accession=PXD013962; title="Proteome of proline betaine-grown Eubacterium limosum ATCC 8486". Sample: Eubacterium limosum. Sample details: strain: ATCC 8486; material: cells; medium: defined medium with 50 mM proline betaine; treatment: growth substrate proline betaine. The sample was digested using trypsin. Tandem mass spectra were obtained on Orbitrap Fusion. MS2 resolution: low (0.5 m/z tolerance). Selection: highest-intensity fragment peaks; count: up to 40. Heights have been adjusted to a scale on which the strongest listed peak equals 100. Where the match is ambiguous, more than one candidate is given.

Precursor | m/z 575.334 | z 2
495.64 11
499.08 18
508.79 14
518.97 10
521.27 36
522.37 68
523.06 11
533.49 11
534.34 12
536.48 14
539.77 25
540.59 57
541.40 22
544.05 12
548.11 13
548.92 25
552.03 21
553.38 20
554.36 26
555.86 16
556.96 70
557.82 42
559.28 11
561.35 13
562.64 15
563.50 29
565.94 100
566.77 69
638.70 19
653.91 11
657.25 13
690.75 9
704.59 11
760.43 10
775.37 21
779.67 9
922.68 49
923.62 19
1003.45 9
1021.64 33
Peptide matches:
- KVFASGAVTAAK [confident, 99%]
Mods: none
Molecular formula: C52H88N14O15
Intensity explained: 25%
Bond coverage: 6 of 11
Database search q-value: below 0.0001
Order taken from the database: G6-V8, T9-K12
Peak annotations: 533.49: b5, 565.94: precursor-H2O^2+, 704.59: y8, 760.43: b8, 775.37: y9, 922.68: y10, 923.62: y10 iso1, 1021.64: y11